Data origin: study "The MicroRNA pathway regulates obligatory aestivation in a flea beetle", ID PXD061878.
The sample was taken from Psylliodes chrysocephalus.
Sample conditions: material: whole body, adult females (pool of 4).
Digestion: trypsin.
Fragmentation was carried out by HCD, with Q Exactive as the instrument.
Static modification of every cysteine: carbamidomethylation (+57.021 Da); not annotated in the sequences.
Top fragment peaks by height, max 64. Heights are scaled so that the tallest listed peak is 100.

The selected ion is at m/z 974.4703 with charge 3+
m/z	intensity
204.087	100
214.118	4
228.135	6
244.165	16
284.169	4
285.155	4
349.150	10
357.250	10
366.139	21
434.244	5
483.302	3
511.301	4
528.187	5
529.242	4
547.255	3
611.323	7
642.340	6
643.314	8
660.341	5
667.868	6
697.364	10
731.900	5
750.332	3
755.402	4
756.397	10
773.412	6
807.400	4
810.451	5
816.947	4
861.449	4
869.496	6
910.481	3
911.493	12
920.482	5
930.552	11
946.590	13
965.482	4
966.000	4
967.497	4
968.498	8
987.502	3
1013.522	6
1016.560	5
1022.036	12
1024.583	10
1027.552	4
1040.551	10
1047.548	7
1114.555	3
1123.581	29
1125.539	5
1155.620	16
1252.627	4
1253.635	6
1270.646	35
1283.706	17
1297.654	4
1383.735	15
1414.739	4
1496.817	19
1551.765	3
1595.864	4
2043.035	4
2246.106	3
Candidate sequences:
1. MNTTVLLDMITLGENIHK carrying about 876 Da of N-glycan of unsettled composition, taking the precursor as the M+2 isotope peak (0.90)
Observed mass: 2920.389 Da
Fragment assignments:
ox HexNAc 204.087
internal NI 228.135
y2 284.169
ox HexHexNAc 366.139
y4 511.301
ox Hex2HexNAc 528.187
b5-H2O 529.242
b5 547.255
b6-H2O 642.340
b6-NH3 643.314
b6 660.341
y6 697.364
b7-H2O 755.402
b7-NH3 756.397
b7 773.412
y7 810.451
y8 911.493
Y0++ 1022.036
y9 1024.583
b10-H2O 1114.555
Y1++ 1123.581
y10 1155.620
y11-H2O 1252.627
y11-NH3 1253.635
y11 1270.646
y12 1383.735
y13 1496.817
y14 1595.864
Y0 2043.035